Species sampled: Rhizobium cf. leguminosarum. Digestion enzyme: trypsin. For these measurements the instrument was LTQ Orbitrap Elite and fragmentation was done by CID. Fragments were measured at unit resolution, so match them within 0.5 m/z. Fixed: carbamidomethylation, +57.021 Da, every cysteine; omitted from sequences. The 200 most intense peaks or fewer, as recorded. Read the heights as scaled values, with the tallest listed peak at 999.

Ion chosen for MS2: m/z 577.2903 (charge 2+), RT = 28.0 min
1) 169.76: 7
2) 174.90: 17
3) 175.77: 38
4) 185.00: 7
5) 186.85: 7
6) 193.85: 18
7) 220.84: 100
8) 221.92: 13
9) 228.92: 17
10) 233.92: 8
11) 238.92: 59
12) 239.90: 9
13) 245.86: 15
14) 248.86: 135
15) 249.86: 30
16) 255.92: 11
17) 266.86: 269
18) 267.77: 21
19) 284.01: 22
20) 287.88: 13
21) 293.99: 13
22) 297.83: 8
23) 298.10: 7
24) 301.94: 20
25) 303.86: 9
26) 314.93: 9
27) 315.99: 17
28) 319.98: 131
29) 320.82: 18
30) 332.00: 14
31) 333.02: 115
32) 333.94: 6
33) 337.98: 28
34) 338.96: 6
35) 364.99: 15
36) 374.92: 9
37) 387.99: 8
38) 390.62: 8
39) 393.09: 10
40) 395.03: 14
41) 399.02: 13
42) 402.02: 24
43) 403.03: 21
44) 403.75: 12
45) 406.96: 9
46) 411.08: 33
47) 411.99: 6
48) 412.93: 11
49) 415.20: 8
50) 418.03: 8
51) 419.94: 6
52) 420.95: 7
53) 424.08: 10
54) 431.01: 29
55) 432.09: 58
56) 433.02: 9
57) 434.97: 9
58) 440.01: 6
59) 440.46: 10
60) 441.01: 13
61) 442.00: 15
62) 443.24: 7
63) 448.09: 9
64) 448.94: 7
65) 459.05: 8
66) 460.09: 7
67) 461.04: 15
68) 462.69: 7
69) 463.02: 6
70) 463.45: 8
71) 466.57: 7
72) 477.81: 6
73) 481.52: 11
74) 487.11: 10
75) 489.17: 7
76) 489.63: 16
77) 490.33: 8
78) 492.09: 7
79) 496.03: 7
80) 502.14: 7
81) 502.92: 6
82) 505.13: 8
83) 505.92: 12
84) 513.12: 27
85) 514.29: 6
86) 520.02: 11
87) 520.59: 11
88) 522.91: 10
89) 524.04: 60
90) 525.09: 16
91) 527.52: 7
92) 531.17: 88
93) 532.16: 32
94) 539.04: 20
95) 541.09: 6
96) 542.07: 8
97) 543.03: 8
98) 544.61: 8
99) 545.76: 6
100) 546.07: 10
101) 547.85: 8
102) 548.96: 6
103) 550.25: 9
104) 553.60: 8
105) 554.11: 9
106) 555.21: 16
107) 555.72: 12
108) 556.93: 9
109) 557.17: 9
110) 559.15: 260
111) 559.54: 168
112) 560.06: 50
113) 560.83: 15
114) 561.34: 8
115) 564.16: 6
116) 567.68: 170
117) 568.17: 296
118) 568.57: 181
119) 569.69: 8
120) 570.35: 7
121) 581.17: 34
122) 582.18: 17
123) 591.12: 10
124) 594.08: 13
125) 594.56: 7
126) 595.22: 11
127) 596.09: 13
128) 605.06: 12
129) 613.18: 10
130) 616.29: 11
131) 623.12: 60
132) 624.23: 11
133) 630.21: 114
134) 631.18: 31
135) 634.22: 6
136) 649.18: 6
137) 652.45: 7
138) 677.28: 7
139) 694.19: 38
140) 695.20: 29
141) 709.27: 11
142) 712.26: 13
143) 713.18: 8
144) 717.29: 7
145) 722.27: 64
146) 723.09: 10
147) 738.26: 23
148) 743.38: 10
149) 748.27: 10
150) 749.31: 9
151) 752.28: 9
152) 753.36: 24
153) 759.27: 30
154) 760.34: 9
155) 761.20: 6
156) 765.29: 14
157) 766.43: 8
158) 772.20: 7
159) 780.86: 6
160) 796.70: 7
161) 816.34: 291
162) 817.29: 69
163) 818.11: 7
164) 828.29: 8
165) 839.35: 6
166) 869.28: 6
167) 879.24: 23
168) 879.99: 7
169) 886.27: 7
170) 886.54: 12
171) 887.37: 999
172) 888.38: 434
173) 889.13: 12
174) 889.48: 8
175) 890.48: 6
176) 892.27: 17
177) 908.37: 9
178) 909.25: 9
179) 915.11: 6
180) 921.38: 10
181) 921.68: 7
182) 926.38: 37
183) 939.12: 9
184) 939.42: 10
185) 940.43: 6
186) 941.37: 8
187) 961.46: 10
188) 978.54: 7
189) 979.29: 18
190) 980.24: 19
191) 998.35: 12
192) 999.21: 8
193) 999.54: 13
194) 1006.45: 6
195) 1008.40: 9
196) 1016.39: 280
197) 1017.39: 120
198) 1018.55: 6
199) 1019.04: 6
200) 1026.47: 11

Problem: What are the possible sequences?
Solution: HEAGEVVWAR (0.99)

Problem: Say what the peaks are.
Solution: 238.92 -> a2, 248.86 -> b2-H2O, 266.86 -> b2, 319.98 -> b3-H2O, 337.98 -> b3, 432.09 -> y3, 433.02 -> y3+i, 513.12 -> y4-H2O, 514.29 -> y4-H2O+i, 524.04 -> b5, 525.09 -> b5+i, 531.17 -> y4, 532.16 -> y4+i, 568.17 -> precursor-H2O²⁺, 623.12 -> b6, 624.23 -> b6+i, 630.21 -> y5, 631.18 -> y5+i, 694.19 -> a7, 722.27 -> b7, 723.09 -> b7+i, 759.27 -> y6, 760.34 -> y6+i, 816.34 -> y7, 817.29 -> y7+i, 887.37 -> y8, 888.38 -> y8+i, 1016.39 -> y9, 1017.39 -> y9+i

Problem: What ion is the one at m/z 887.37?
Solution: That's y8 at m/z 887.37, in other words the last 8 residues (AGEVVWAR), charge 1+.

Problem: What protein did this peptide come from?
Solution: Lipoprotein (CUJ84_Chr002790, A0A2K9Z4I0, Rhizobium leguminosarum), residues 51 to 60; the same sequence is also encoded elsewhere (other genes: 6).

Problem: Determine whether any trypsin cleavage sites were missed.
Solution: Missed cleavages: none.